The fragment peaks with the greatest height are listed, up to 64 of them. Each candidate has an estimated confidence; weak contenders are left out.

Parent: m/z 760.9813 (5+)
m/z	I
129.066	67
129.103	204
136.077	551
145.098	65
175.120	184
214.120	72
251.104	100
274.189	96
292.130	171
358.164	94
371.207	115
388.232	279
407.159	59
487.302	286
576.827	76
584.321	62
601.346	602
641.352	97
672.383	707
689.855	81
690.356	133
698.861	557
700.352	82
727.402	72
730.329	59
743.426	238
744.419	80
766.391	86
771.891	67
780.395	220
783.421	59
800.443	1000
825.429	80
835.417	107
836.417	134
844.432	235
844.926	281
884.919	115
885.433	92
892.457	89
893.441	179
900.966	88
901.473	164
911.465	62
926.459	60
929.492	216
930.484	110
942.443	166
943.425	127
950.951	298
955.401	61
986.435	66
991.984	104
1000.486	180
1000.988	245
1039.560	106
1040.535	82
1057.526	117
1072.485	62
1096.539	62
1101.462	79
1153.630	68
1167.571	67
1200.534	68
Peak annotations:
- y1 +R, 175.120
- y2 +V, 274.189
- y3 +N, 388.232
- y4 +V, 487.302
- y5 +N, 601.346
- y6 +A, 672.383
- y7 +A, 743.426
- y8 +G, 800.443
- y9 +E, 929.492
- y15++, 836.417
- y16++ +N, 893.441
- y17++ +D, 950.951
- y18++ +V, 1000.486
- b8, 825.429
- b10 +TL, 1039.560
- b11++ +L, 576.827
- b12++ +E, 641.352
- b13++ +D, 698.861
- b14++ +Y, 780.395
- b15++ +Q, 844.432
- b16++ +I, 900.966
- y3-NH3, 371.207
- y5-NH3, 584.321
- y8-NH3, 783.421
- y16-NH3++, 884.919
- y17-NH3++, 942.443
- y18-NH3++, 991.984
- b13-H2O++, 689.855
- b13-NH3++, 690.356
- b15-H2O++, 835.417
- b16-NH3++, 892.457
- internal GA, 129.066
- internal NV, 214.120
- internal YQ, 292.130
- internal LED, 358.164
- internal DYQ, 407.159
- imm. Y, 136.077
- b16++ isotope, 901.473
- y18++ isotope, 1000.988
Plausible peptides:
- KTATQTGHTLLEDYQIVDNSQRENQEGAANVNVR with an M+1 precursor - fairly confident
Monoisotopic mass: 3798.8521 Da; Matched intensity: 78%; Protein: Spartin (SPART, Q8N0X7); Species: Homo sapiens; Observed mass: 3799.870 Da (M+1 peak); Order not fixed by the main ion series: K1-H8, T9-L10, S20-Q25

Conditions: Taxon: Homo sapiens. Peptides were generated by digestion with trypsin. Method used for fragmentation: HCD.